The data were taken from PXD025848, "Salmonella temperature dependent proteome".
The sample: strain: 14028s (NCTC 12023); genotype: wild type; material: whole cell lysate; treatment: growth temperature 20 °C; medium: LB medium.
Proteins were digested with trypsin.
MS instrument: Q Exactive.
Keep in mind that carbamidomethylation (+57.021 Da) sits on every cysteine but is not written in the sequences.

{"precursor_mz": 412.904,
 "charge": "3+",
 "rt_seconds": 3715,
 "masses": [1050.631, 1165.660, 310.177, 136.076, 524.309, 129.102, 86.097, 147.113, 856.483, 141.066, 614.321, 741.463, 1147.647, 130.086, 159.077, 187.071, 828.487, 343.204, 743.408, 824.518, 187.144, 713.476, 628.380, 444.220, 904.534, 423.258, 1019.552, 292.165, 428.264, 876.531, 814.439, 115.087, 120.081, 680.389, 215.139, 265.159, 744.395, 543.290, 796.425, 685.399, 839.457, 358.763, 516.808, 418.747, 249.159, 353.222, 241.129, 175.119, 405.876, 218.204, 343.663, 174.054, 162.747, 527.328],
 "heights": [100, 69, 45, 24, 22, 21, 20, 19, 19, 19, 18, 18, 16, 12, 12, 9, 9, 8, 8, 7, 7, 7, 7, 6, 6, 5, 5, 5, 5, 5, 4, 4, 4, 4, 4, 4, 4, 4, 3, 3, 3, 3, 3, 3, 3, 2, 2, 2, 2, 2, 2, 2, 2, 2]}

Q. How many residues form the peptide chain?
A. It contains 11 residues.

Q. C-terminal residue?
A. K = lysine.

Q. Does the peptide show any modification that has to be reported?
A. No modification to report.

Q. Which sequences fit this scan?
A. ADTRIGVTIYK
Estimated probability: 99%
Runners-up: none in contention

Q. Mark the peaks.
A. Imm-L/I at 86.097, y1-H2O at 129.102, y1-NH3 at 130.086, Imm-Y at 136.076, y1 at 147.113, a2 at 159.077, b2 at 187.071, int TI-CO at 187.144, int TI at 215.139, y2-H2O at 292.165, y2 at 310.177, y3 at 423.258, int TRIG at 428.264, b4 at 444.220, y9-H2O++ at 516.808, y4 at 524.309, b6 at 614.321, b8-H2O at 796.425, b8 at 814.439, y9 at 1050.631, y10-H2O at 1147.647, y10 at 1165.660

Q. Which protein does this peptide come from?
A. D-galactose/methyl-galactoside binding periplasmic protein MglB (mglB, P23905, Salmonella typhimurium), residues 24 to 34 (shared; other genes: 5).